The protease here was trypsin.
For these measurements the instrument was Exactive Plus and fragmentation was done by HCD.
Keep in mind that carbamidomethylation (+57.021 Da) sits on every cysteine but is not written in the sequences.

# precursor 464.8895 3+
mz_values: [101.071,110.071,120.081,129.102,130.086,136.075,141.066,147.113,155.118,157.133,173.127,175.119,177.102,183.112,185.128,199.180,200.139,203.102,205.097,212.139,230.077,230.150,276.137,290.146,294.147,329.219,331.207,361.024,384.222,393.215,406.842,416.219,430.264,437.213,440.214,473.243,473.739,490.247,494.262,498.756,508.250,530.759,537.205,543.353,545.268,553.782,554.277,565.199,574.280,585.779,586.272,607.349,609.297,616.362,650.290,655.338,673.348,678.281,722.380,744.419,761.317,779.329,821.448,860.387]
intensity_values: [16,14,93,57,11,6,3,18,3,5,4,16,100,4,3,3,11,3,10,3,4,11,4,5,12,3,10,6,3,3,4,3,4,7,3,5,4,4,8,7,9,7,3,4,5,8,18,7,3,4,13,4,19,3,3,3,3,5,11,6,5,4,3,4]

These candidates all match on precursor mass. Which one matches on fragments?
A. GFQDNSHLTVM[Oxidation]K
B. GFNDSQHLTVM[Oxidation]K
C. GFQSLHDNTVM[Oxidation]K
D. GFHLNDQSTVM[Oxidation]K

Candidate A. Number of matched b and y ions: 9 for A, 7 for B, 7 for C and 5 for D.

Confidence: 0.99
Fragment assignments: 177.102 = a2+, 120.081 = imm(F), 129.102 = y1-H2O+, 147.113 = y1+, 101.071 = imm(Q), 110.071 = imm(H), 586.272 = y10-NH3++, 294.147 = y2+, 230.150 = y2-CH4SO+, 130.086 = y1-NH3+, 205.097 = b2+, 494.262 = y4+, 530.759 = y9++, 498.756 = y9-CH4SO++, 473.243 = y8++, 430.264 = y4-CH4SO+, 607.349 = y5+, 585.779 = y10-H2O++, 276.137 = y2-H2O+, 230.077 = int DN, 416.219 = y7++, 329.219 = y3-CH4SO+, 393.215 = y3+, 384.222 = y7-CH4SO++
Apparently also in the isolation window: SKDDKVITAFDR, charge 3, m/z 465.58; its peaks: 175.119 = y1+, 290.146 = y2+, 437.213 = y3+, 508.250 = y4+, 574.280 = b5+, 609.297 = y5+, 673.348 = b6+, 722.380 = y6+, 821.448 = y7+